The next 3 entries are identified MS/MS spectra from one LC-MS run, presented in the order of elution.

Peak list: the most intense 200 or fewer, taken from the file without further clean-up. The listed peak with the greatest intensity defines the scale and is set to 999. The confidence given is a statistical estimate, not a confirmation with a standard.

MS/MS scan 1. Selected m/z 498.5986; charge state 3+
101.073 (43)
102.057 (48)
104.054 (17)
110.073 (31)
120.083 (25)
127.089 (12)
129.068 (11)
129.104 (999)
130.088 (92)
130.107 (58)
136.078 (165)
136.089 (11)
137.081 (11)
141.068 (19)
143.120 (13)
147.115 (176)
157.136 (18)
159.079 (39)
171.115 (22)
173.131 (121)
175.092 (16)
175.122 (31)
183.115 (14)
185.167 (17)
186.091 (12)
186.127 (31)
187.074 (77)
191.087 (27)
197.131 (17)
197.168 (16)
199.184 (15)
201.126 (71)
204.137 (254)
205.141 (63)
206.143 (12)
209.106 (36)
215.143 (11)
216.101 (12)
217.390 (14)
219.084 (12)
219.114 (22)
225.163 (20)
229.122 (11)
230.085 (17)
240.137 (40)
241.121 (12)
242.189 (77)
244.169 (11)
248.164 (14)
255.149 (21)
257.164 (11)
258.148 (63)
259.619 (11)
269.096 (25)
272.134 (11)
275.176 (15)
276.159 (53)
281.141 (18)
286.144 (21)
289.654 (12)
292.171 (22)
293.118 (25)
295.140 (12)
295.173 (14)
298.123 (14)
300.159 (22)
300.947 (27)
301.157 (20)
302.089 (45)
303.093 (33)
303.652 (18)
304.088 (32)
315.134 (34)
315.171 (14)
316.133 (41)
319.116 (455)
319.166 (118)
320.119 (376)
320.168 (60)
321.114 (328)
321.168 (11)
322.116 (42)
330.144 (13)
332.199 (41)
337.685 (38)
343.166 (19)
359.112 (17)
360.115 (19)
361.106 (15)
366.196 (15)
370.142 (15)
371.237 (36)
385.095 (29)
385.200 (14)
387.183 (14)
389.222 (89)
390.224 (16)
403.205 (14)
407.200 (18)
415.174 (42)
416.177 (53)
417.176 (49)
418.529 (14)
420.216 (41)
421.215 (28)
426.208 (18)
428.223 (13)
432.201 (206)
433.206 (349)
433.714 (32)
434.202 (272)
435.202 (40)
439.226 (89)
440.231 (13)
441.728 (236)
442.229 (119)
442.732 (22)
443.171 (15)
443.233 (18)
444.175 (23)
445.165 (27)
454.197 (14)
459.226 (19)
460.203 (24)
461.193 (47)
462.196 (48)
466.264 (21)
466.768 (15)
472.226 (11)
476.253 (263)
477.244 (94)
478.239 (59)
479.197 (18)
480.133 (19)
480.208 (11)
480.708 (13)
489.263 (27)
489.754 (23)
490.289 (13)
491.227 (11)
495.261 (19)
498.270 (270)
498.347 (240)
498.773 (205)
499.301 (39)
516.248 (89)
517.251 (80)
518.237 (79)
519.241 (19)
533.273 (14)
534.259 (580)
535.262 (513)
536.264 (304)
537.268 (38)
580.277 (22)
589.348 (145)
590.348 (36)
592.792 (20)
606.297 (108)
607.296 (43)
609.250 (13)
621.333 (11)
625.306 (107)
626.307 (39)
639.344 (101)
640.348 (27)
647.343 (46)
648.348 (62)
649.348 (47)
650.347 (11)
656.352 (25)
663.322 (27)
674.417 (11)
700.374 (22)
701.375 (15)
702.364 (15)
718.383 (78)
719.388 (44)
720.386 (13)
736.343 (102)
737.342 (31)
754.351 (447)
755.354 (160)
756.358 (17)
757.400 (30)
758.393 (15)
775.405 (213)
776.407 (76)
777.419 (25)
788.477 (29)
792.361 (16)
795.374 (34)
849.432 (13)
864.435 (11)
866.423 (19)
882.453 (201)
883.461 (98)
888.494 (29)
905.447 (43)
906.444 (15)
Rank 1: YKDAQIGELSGGQK
Conf.: near certain, 99%
Alternative assignments: none in contention
Elemental formula: C64H104N18O23 | Monoisotopic mass: 1492.7522 Da | Cleavages seen: 12 of 13 | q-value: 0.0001
Peak identities: 147.115 = y1+, 275.176 = y2+, 332.199 = y3+, 389.222 = y4+, 476.253 = y5+, 589.348 = y6+, 295.173 = y6++, 718.383 = y7+, 775.405 = y8+, 888.494 = y9+, 292.171 = b2+, 407.200 = b3+, 478.239 = b4+, 606.297 = b5+, 303.652 = b5++, 905.447 = b8+, 129.104 = y1-H2O+, 130.088 = y1-NH3+, 257.164 = y2-H2O+, 258.148 = y2-NH3+, 315.171 = y3-NH3+, 459.226 = y5-NH3+, 700.374 = y7-H2O+, 757.400 = y8-H2O+, 295.140 = b5-NH3++, 702.364 = b6-NH3+, 758.393 = b7-H2O+, 101.073 = immonium Q, 102.057 = immonium E, 136.078 = immonium Y, 130.107 = y1-H2O+ iso1, 137.081 = immonium Y iso1, 390.224 = y4+ iso1, 590.348 = y6+ iso1, 607.296 = b5+ iso1, 701.375 = y7-H2O+ iso1, 719.388 = y7+ iso1, 720.386 = y7+ iso2, 776.407 = y8+ iso1, 906.444 = b8+ iso1

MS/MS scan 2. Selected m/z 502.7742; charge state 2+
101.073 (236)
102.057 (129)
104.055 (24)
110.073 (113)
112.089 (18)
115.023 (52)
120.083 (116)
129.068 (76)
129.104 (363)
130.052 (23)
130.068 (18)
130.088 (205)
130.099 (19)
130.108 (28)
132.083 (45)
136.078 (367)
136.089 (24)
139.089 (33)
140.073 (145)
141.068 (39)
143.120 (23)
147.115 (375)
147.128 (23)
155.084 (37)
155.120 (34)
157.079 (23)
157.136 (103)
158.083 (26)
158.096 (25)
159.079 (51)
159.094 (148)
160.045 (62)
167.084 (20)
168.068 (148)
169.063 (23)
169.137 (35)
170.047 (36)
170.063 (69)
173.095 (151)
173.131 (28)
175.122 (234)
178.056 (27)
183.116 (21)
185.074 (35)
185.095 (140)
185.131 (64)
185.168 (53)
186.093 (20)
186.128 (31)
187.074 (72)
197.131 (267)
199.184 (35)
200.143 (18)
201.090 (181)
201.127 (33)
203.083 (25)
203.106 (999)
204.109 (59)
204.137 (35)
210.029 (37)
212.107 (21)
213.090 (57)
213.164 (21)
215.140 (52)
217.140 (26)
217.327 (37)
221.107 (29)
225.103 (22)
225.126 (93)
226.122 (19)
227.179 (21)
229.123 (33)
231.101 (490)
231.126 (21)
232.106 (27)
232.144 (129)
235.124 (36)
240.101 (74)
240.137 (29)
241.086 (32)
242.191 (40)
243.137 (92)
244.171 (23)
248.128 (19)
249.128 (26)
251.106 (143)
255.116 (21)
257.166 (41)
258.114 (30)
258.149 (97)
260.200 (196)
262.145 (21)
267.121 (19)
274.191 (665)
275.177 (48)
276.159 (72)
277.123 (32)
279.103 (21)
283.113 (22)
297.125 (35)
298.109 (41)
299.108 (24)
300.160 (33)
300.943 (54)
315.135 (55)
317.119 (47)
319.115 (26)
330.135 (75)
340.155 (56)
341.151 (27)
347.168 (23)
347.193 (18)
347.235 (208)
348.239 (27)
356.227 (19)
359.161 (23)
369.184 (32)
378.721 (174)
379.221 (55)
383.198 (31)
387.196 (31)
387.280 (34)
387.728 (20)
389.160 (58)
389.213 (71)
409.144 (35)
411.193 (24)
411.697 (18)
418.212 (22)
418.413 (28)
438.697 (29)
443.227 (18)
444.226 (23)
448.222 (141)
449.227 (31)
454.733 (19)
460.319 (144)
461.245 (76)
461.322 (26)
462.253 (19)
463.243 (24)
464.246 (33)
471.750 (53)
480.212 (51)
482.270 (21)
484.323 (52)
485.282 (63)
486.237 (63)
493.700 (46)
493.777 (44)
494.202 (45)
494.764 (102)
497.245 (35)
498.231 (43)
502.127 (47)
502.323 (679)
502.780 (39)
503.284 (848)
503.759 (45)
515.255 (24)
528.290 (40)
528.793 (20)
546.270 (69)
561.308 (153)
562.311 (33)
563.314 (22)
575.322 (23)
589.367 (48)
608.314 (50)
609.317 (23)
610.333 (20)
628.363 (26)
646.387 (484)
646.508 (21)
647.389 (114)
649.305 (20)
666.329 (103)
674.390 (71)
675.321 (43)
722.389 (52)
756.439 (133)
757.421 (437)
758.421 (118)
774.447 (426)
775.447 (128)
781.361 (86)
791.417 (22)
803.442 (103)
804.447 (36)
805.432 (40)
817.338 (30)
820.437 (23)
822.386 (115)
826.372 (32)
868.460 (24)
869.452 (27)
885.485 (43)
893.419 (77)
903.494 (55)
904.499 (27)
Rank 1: TEQGELSLK
Conf.: near certain, 99%
Alternative assignments: none in contention
Elemental formula: C42H73N11O17 | Monoisotopic mass: 1003.5186 Da | Cleavages seen: 8 of 8 | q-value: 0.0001 | Species: Brochothrix thermosphacta
Peak identities: 147.115 = y1+, 260.200 = y2+, 347.235 = y3+, 460.319 = y4+, 589.367 = y5+, 646.387 = y6+, 774.447 = y7+, 387.728 = y7++, 903.494 = y8+, 231.101 = b2+, 359.161 = b3+, 129.104 = y1-H2O+, 130.088 = y1-NH3+, 242.191 = y2-H2O+, 756.439 = y7-H2O+, 757.421 = y7-NH3+, 378.721 = y7-H2O++, 885.485 = y8-H2O+, 213.090 = b2-H2O+, 341.151 = b3-H2O+, 203.106 = a2+, 297.125 = internal EQG-H2O, 300.160 = internal GEL, 315.135 = internal EQG, 387.196 = internal GELS, 101.073 = immonium Q, 102.057 = immonium E, 204.109 = a2+ iso1, 232.106 = b2+ iso1, 348.239 = y3+ iso1, 379.221 = y7-H2O++ iso1, 461.322 = y4+ iso1, 647.389 = y6+ iso1, 758.421 = y7-NH3+ iso1, 775.447 = y7+ iso1, 904.499 = y8+ iso1
Looks chimeric with: IAFEQAGDR, charge 2, m/z 503.76; its peaks: 175.122 = y1+, 185.131 = b2+, 418.212 = y4+, 461.245 = b4+, 546.270 = y5+, 675.321 = y6+, 822.386 = y7+, 893.419 = y8+

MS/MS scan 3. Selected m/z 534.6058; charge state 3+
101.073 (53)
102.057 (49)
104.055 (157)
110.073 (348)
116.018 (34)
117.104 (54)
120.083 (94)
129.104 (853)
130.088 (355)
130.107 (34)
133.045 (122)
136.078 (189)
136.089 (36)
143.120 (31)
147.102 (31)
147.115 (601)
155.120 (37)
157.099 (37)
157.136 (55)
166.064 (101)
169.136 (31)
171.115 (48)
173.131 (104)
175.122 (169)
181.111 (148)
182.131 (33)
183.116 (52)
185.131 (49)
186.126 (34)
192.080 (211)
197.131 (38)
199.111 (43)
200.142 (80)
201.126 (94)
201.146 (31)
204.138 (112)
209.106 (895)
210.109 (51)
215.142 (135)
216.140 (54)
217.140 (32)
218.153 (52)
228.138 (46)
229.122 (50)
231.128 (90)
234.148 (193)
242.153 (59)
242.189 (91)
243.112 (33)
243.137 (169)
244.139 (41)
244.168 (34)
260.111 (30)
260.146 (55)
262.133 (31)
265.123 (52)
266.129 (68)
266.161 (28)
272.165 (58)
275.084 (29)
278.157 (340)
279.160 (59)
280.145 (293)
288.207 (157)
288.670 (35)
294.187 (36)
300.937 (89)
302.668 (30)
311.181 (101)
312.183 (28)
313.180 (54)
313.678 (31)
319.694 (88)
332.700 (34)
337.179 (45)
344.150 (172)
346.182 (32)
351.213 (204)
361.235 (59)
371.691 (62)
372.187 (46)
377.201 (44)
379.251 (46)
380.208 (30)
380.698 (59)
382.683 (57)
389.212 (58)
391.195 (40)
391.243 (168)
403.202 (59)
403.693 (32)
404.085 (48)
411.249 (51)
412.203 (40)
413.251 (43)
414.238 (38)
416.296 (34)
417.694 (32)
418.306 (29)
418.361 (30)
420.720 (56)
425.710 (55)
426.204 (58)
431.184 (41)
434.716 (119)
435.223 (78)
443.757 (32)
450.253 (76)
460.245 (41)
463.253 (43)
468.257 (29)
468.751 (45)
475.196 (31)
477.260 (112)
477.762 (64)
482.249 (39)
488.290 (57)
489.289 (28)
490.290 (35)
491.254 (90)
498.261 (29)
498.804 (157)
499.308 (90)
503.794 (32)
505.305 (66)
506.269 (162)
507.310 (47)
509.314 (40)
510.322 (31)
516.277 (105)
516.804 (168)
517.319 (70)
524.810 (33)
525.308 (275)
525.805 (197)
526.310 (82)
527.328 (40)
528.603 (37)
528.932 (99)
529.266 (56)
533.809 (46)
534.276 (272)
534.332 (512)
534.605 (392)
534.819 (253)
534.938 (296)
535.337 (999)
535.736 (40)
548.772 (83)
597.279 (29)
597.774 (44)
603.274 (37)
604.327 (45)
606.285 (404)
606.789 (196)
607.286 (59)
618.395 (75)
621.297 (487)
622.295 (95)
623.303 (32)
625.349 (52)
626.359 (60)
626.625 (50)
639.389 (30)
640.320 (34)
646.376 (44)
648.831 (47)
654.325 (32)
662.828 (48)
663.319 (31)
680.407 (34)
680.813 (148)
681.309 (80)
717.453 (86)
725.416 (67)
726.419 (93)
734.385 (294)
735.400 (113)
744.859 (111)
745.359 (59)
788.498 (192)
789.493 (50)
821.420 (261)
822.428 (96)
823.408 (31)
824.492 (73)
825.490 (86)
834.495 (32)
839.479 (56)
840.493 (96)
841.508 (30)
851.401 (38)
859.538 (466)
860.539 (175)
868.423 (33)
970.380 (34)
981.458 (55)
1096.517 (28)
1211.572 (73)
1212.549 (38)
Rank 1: LKHQNC[Carbamidomethyl]SIDDIMK
Conf.: near certain, 99%
Alternative assignments: none in contention
Elemental formula: C66H112N20O22S2 | Monoisotopic mass: 1600.7701 Da | Cleavages seen: 12 of 12 | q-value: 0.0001 | Species: Brochothrix thermosphacta
Peak identities: 147.115 = y1+, 278.157 = y2+, 391.243 = y3+, 506.269 = y4+, 621.297 = y5+, 734.385 = y6+, 821.420 = y7+, 981.458 = y8+, 680.813 = y11++, 744.859 = y12++, 242.189 = b2+, 379.251 = b3+, 507.310 = b4+, 311.181 = b5++, 391.195 = b6++, 868.423 = b7+, 434.716 = b7++, 491.254 = b8++, 548.772 = b9++, 1211.572 = b10+, 606.285 = b10++, 662.828 = b11++, 129.104 = y1-H2O+, 130.088 = y1-NH3+, 260.146 = y2-H2O+, 603.274 = y10-H2O++, 361.235 = b3-H2O+, 604.327 = b5-NH3+, 302.668 = b5-NH3++, 382.683 = b6-NH3++, 851.401 = b7-NH3+, 425.710 = b7-H2O++, 426.204 = b7-NH3++, 482.249 = b8-H2O++, 597.279 = b10-H2O++, 597.774 = b10-NH3++, 528.603 = precursor-H2O+++, 528.932 = precursor-NH3+++, 534.605 = precursor+++, 344.150 = internal IDD, 431.184 = internal SIDD, 101.073 = immonium Q, 104.055 = immonium M, 110.073 = immonium H, 133.045 = immonium C(cam), 130.107 = y1-H2O+ iso1, 279.160 = y2+ iso1, 529.266 = precursor-NH3+++ iso1, 534.938 = precursor+++ iso1, 606.789 = b10++ iso1, 607.286 = b10++ iso2, 622.295 = y5+ iso1, 623.303 = y5+ iso2, 681.309 = y11++ iso1, 745.359 = y12++ iso1, 822.428 = y7+ iso1

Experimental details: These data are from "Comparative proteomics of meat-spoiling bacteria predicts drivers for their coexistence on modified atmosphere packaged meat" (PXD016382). Cleaved with trypsin. MS/MS on Q Exactive HF-X, fragmentation by HCD.